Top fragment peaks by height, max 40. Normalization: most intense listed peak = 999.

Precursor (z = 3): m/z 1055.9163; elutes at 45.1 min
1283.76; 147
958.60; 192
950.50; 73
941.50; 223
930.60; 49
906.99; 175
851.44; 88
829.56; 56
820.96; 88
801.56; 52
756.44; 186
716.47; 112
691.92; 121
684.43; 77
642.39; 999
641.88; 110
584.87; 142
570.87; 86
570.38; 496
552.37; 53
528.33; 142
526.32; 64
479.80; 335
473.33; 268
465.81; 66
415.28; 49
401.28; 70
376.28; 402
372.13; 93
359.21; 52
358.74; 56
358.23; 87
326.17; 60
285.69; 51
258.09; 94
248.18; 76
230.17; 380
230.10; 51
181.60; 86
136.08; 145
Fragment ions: [(376.28, "y1+ +K(+229.16)"), (473.33, "y2+ +P"), (570.38, "y3+ +P"), (285.69, "y3++"), (684.43, "y4+ +N"), (941.50, "y6+ +PC(+57.02)"), (359.21, "b1+ +(+229.16)-E"), (716.47, "b2+ +K(+229.16)"), (358.74, "b2++"), (829.56, "b3+ +I"), (415.28, "b3++"), (958.60, "b4+ +E"), (479.80, "b4++"), (528.33, "b5++ +P"), (584.87, "b6++ +I"), (1283.76, "b7+ +D"), (642.39, "b7++"), (691.92, "b8++ +V"), (756.44, "b9++ +E"), (820.96, "b10++ +E"), (906.99, "b12++ +GD"), (950.50, "b13++ +S"), (552.37, "y3-H2O+"), (801.56, "a3+"), (930.60, "a4+"), (230.10, "internal-PC(+57.02)-CO"), (258.09, "internal-PC(+57.02)"), (326.17, "internal-PID"), (372.13, "internal-PC(+57.02)N"), (230.17, "whole tag")]
Best candidate: (+229.16)-EK(+229.16)IEPIDVEEGDSIVLPC(+57.02)NPPK(+229.16)
Estimated confidence: 99%
Not ruled out: none found
Formula: C132[13C]12H236N29[15N]3O44S
Monoisotopic mass: 3164.7248 Da
Bond coverage: 17 of 21
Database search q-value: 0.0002
Measured neutral mass: 3164.727 Da
Stretches of unproven order: G11-D12, I14-L16, P17-C18

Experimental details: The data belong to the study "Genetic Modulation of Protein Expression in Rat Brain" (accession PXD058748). organism=Rattus norvegicus. The sample: material: whole brain. Digestion was done with trypsin. Mass spectrometer: Orbitrap Fusion. Fragmentation method: HCD.